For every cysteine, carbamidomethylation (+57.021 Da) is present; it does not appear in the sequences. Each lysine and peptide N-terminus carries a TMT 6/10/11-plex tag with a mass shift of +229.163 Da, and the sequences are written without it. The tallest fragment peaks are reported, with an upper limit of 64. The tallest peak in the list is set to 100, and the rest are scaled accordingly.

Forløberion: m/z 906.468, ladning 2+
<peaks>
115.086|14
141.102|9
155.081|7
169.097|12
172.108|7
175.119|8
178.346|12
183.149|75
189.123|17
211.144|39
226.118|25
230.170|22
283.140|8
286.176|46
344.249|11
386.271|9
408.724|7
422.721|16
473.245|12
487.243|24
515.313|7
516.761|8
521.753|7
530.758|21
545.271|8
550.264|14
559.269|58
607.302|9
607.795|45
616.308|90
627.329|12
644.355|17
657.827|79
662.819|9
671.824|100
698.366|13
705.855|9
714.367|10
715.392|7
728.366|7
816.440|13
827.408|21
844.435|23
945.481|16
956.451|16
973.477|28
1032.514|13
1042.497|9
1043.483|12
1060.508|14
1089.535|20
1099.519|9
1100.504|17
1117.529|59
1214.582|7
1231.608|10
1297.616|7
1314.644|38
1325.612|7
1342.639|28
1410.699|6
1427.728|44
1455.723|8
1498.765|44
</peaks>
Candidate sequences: {"REEAEESGPQLAPLG": "99%"}
Modified residues: only the fixed ones; Theoretical neutral mass: 1810.9264 Da; Share of listed intensity explained: 72%; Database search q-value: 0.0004; Protein: EF-hand domain-containing protein D1 (EFHD1, Q9BUP0); Protein positions: 16-30; Organism: Homo sapiens; Order not fixed by the main ion series: L14-G15
Peak assignments: 141.10 (internal-AP-CO), 155.08 (internal-GP), 169.10 (internal-AP), 183.15 (internal-PL-CO), 189.12 (y_2), 211.14 (internal-PL), 226.12 (internal-PQ), 230.17 (whole tag), 283.14 (internal-GPQ), 286.18 (y_3), 386.27 (b_1), 515.31 (b_2), 521.75 (b_7-H2O++), 530.76 (b_7++), 550.26 (b_8-H2O++), 559.27 (b_8++), 607.80 (b_9++), 627.33 (b_3-NH3), 644.36 (b_3), 662.82 (b_10-H2O++), 671.82 (b_10++), 698.37 (b_4-NH3), 715.39 (b_4), 728.37 (b_11++), 816.44 (a_5), 827.41 (b_5-NH3), 844.44 (b_5), 945.48 (a_6), 956.45 (b_6-NH3), 973.48 (b_6), 1032.51 (a_7), 1042.50 (b_7-H2O), 1043.48 (b_7-NH3), 1060.51 (b_7), 1089.54 (a_8), 1099.52 (b_8-H2O), 1100.50 (b_8-NH3), 1117.53 (b_8), 1214.58 (b_9), 1297.62 (y_13), 1314.64 (a_10), 1325.61 (b_10-NH3), 1342.64 (b_10), 1427.73 (a_11), 1455.72 (b_11)

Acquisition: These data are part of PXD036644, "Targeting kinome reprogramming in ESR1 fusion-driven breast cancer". Species listed for the study: Homo sapiens and Mus musculus. Cryo-pulverized tumors lysed in 8M urea, LysC/trypsin digested, TMT11 labelled, high-pH RP fractionated (96 to 25 fractions); Fe-NTA phosphopeptide enrichment; Easy-nLC 1200 with Orbitrap Fusion Lumos, HCD. Sample conditions: material: patient-derived xenograft tumor; clinical group: ER-positive breast cancer; fraction: 05. The proteins underwent trypsin digestion. Fragmented by HCD.